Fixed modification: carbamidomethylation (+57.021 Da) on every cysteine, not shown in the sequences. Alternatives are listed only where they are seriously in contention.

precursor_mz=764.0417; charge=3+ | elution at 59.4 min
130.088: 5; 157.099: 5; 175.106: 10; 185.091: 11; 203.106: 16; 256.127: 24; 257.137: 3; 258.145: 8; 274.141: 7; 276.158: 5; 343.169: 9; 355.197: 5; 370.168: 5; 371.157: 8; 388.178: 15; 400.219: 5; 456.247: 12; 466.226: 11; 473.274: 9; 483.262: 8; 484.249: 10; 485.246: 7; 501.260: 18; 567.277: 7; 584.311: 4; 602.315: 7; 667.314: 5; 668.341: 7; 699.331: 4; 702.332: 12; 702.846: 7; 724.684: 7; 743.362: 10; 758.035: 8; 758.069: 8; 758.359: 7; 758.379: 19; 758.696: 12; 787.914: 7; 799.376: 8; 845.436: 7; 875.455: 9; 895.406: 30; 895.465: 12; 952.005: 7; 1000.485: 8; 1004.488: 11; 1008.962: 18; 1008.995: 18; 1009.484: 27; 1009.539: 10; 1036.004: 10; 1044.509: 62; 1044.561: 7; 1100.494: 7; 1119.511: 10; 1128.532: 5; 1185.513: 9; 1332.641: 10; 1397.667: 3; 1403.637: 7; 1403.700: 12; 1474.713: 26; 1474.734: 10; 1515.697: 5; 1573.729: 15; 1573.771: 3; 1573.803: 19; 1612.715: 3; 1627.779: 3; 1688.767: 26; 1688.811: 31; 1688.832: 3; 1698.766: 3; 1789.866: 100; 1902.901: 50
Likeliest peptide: TTANLTDVAANVDERNETVEK [0.99]
Modified residues: none
Calculated mass: 2289.1084 Da
Mass error: -2.3 ppm
Share of listed intensity explained: 57%
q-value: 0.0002
Source protein: Charged multivesicular body protein 5 (D915_010162, A0A4E0QW77)
Taxon: Fasciola hepatica
Measured neutral mass: 2289.103 Da
Interpreted peaks: y1-NH3 at 130.09 | a2 at 175.11 | b2-H2O at 185.09 | b2 at 203.11 | b3-H2O at 256.13 | y2-H2O at 258.15 | b3 at 274.14 | y2 at 276.16 | b4-H2O at 370.17 | b4-NH3 at 371.16 | b4 at 388.18 | int. TANL at 400.22 | a5 at 473.27 | b5-H2O at 483.26 | b5-NH3 at 484.25 | b5 at 501.26 | b6-H2O at 584.31 | b6 at 602.32 | b7-H2O at 699.33 | y12^2 at 702.33 | prec-H2O^3 at 758.04 | prec-NH3^3 at 758.36 | prec-NH3^3+i at 758.70 | b8-NH3 at 799.38 | y7 at 875.46 | y18-NH3^2 at 1000.49 | y8 at 1004.49 | y18^2 at 1009.00 | y19-NH3^2 at 1036.00 | y19^2 at 1044.51 | y9 at 1119.51 | y11 at 1332.64 | b14-H2O at 1397.67 | y12 at 1403.70 | y13 at 1474.71 | y14 at 1573.77 | y15 at 1688.81 | y16 at 1789.87

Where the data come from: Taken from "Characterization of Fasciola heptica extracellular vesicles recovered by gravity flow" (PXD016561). The sample is from Fasciola hepatica. Sample details: material: extracellular vesicles from excretory-secretory products; time: adult stage, 5 h culture; extract: gravity flow dialysis isolation. Digested with trypsin.